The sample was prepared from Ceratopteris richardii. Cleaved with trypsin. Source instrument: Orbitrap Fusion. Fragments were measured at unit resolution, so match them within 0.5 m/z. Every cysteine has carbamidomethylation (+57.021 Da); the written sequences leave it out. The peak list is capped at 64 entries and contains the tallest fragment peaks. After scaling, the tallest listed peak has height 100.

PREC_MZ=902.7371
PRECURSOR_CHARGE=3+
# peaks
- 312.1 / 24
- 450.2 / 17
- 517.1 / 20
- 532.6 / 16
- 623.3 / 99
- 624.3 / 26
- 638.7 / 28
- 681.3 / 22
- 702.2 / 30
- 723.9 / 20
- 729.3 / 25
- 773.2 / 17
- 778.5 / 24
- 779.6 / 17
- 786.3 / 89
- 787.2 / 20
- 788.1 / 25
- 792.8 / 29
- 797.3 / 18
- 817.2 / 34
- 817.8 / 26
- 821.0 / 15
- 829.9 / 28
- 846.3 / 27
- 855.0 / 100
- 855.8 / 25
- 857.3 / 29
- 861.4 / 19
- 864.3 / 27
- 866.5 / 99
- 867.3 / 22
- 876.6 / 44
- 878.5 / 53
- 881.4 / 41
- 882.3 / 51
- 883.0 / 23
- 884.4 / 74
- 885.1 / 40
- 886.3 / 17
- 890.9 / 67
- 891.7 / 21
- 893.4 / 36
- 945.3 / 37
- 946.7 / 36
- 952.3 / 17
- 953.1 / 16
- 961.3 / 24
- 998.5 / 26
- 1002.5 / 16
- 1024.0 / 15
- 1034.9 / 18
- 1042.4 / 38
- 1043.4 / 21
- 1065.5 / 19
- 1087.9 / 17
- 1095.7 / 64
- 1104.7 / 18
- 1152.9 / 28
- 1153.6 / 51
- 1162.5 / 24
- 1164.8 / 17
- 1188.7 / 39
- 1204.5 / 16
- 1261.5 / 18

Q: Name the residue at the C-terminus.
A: R, arginine.

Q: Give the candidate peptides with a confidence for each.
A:
1. DGASADGSRPGECGNNYVLYPVDHR (0.99)

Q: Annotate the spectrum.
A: 855.0 -> b17(2+), 623.3 -> y5, 786.3 -> y6, 1095.7 -> y19(2+), 1188.7 -> y21(2+), 1042.4 -> b20(2+), 945.3 -> y16(2+), 817.2 -> b9, 792.8 -> y21(3+), 1152.9 -> y20(2+), 624.3 -> y5 13C, 998.5 -> y8, 961.3 -> b19(2+), 312.1 -> y2, 517.1 -> b6, 723.9 -> y12(2+), 787.2 -> y6 13C, 450.2 -> y7(2+), 773.2 -> b16(2+)

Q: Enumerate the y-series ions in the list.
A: y2, y5, y6, y7, y8, y12, y16, y19, y20 and y21.

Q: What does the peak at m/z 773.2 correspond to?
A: The ion observed at m/z 773.2 is b16(2+). It represents the first 16 residues (DGASADGSRPGECGNN), charge 2+.

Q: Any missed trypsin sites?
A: No missed cleavages.